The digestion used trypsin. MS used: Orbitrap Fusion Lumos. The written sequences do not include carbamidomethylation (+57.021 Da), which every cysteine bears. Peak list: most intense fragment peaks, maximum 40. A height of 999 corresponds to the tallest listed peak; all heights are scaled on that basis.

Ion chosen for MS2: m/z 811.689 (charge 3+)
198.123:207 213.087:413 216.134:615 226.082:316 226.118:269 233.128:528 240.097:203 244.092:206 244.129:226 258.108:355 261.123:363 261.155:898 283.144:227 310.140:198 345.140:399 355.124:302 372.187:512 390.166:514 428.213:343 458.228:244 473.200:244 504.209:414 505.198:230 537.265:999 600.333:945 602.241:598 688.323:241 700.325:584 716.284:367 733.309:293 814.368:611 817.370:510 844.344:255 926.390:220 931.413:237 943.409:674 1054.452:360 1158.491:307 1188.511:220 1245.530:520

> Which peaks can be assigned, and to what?
- 261.155: y2 +NK
- 537.265: y4 +FE
- 700.325: y5 +Y
- 814.368: y6 +N
- 943.409: y7 +E
- 1158.491: y9 +SQ
- 1245.530: y10 +S
- 216.134: b2 +SK
- 428.213: b4 +PD
- 688.323: b6 +PY
- 817.370: b7 +E
- 931.413: b8 +N
- 1188.511: b10 +QE
- 244.129: y2-NH3
- 372.187: y3-H2O
- 926.390: y7-NH3
- 1054.452: y8-NH3
- 198.123: b2-H2O
- 213.087: int. PD
- 226.082: int. EN-H2O
- 233.128: int. PY-CO
- 240.097: int. QE-H2O
- 244.092: int. EN
- 258.108: int. QE
- 261.123: int. PY
- 310.140: int. PDP
- 345.140: int. QES
- 390.166: int. PYE
- 473.200: int. PDPY
- 504.209: int. PYEN
- 602.241: int. PDPYE
- 716.284: int. PDPYEN

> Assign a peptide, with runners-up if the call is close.
SKPDPYENQESSQENYFENK (high)

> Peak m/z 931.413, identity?
mz=931.413; ion=b8; description=the first 8 residues (SKPDPYEN), charge 1+